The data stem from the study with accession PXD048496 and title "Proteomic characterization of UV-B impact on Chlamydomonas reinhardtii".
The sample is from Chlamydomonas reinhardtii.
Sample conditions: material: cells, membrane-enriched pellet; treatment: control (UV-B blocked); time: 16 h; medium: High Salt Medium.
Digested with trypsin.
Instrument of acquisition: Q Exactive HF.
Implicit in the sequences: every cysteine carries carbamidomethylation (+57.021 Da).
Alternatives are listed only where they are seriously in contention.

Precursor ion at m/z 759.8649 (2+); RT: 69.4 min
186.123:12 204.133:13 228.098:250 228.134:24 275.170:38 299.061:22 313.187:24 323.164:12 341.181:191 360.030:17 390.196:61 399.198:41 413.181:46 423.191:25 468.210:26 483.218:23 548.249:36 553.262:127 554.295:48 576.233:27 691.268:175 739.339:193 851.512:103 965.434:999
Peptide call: [Formyl]-AGALNVPEWYDAGK (85%); anything else (15%)
Calculated mass: 1517.7151 Da; Explained intensity: 88%; Cleavages seen: 8 of 13; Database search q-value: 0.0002; Protein: Chlorophyll a-b binding protein, chloroplastic (LhcI-4, Q75VY7); Position in protein: 96-109; Observed mass: 1517.715 Da
Fragment matches:
y2 +GK 204.133
y3 +A 275.170
y4 +D 390.196
y5 +Y 553.262
y6 +W 739.339
y8 +PE 965.434
y8++ 483.218
b3 +[Formyl]-AGA 228.098
b4 +L 341.181
b6 +NV 554.295
y2-H2O 186.123
a4 313.187
int LN 228.134
int PEW 413.181
int PEWYD 691.268